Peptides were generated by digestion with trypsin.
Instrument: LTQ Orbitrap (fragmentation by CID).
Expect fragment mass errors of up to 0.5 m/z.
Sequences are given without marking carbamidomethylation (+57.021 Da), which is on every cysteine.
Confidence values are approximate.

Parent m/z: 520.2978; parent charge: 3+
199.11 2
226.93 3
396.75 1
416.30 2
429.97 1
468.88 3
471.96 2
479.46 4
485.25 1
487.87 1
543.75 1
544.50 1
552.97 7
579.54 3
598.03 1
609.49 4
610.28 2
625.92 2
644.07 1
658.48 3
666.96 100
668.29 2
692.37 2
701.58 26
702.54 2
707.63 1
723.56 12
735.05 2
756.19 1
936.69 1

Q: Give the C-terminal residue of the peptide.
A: Arginine, symbol R.

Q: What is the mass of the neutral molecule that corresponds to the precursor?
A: Mass (neutral) 1557.872 Da, computed as (m/z − 1.00728) × 3.

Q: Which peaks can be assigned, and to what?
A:
- y7++, 479.46
- y8++, 552.97
- y9++, 609.49
- y10++, 666.96
- y11++, 723.56
- a2+, 199.11

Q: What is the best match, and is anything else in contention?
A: LIDLFHLYQIQR (confidence 99%)

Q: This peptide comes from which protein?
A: Spectrin alpha chain, erythrocytic 1 (SPTA1, A0A9E7V611), residues 780 to 791.

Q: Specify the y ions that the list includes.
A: y7, y8, y9, y10 and y11.